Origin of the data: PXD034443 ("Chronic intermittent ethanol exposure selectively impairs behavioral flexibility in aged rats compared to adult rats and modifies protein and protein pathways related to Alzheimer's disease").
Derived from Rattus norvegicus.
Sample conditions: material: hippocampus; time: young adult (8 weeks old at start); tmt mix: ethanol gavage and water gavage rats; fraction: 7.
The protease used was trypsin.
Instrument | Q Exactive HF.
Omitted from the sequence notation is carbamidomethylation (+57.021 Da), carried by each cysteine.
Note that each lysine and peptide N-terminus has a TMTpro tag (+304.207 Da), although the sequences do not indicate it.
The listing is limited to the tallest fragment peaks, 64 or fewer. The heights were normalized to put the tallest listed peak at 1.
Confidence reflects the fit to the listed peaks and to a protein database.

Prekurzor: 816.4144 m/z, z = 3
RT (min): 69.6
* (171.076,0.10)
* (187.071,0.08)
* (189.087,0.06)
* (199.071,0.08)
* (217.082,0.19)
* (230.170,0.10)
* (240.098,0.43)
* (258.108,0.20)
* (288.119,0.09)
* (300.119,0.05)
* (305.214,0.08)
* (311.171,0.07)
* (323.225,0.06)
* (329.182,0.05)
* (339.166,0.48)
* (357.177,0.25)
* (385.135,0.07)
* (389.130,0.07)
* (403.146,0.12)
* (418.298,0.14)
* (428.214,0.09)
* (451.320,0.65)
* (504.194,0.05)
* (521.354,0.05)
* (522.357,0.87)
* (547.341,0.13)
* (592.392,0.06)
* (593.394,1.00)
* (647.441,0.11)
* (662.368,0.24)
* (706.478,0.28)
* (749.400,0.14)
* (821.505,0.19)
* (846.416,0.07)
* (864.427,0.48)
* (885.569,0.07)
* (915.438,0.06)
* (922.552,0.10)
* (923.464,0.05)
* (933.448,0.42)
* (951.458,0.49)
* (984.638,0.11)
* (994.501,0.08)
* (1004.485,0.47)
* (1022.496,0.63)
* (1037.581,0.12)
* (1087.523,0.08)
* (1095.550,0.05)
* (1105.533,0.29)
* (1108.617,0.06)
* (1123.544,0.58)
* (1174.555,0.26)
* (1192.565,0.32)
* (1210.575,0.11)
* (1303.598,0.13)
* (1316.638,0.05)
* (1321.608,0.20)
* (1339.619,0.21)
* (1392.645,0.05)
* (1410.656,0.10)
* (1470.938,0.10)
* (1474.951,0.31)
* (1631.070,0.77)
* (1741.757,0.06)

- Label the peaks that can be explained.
  y3: 593.394
y2: 522.357
y1: 451.320
b7: 1022.496
b8: 1123.544
b6: 951.458
b5: 864.427
b7-H2O: 1004.485
b6-H2O: 933.448
b9-H2O: 1192.565
b8-H2O: 1105.533
y4: 706.478
b3: 662.368
b10: 1339.619
b10-H2O: 1321.608
int SE: 217.082
y5: 821.505
b1: 418.298
b4: 749.400
b2: 547.341
int SEAD: 403.146
y7: 1037.581
b9: 1210.575
int TS-H2O: 171.076
y6: 922.552
b11: 1410.656
int SEA: 288.119
tag ion: 305.214
int SE-H2O: 199.071
int AD: 187.071
a7: 994.501
b5-H2O: 846.416
y8: 1108.617
int TS: 189.087
b14: 1741.757
b11-H2O: 1392.645
a8: 1095.550
a6: 923.464

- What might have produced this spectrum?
  LEDSDSATSEADTDIAAK
Posterior probability: 99%

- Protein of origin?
  Centrosomal protein of 41 kDa (Cep41, Q4KM37), residues 57 to 74.

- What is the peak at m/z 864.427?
  m/z 864.427 is b5: the first 5 residues (LEDSD), charge 1+.

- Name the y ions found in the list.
  y1, y2, y3, y4, y5, y6, y7 and y8.

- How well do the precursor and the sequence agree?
  With a calculated m/z of 816.4142, the error comes to +0.2 ppm.